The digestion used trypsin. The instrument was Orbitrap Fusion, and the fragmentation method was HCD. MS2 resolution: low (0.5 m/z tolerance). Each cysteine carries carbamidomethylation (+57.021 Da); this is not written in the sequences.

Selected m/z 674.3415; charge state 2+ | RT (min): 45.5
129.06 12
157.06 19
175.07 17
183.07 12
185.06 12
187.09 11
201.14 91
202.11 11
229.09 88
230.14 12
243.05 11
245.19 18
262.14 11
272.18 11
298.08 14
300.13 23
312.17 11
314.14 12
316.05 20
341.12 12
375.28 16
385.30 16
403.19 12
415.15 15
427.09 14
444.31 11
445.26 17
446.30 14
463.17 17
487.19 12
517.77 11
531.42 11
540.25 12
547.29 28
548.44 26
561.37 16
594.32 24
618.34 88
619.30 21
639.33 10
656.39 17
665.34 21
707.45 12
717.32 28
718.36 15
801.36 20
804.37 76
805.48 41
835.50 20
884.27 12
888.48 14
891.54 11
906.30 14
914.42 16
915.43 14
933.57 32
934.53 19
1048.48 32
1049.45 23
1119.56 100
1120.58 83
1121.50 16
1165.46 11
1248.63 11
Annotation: no assignments
Putative peptide: unassigned
Observed mass: 1346.668 Da